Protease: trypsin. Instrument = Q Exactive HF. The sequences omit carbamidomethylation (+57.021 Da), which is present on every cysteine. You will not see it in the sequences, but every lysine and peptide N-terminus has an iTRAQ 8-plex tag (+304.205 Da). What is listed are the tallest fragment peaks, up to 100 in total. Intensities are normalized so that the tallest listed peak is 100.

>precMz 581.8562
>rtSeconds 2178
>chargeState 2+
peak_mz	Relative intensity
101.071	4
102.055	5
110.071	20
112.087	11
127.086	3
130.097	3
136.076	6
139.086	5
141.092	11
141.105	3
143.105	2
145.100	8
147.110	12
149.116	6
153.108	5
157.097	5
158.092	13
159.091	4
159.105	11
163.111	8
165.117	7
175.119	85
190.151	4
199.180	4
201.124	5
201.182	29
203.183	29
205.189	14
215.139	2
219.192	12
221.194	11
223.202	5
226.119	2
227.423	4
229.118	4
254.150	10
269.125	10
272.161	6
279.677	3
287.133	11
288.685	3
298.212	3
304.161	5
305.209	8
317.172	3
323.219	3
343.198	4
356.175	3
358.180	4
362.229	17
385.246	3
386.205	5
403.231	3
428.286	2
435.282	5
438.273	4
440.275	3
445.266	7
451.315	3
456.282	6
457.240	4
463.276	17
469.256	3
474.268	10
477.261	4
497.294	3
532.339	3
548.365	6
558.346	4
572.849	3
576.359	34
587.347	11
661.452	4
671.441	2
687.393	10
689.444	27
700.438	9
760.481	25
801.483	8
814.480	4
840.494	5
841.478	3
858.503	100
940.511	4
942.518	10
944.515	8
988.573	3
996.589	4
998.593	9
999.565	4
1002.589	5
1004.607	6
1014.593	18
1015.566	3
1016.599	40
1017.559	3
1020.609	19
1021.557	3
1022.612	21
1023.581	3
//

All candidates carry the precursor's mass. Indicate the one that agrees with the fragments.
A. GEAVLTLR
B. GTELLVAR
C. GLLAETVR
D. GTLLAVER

GTLLAVER, listed as D. Matched b and y fragment ions: 3 for A, 5 for B, 3 for C and 12 for D.

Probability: 0.99
Fragment matches:
y1 175.119
b3 576.359
b4 689.444
b5 760.481
b2 463.276
b1 362.229
y1-NH3 158.092
y5 587.347
y2-NH3 287.133
imm. R-NH3 112.087
y4 474.268
y6 700.438
y7 801.483
cleaved tag 305.209
b2-H2O 445.266
a3 548.365
y2 304.161
a2 435.282
imm. E 102.055
y3-NH3 386.205
b3-H2O 558.346
y4-NH3 457.240
a4 661.452
precursor-H2O^2 572.849
y3 403.231
internal-LLA 298.212
b4-H2O 671.441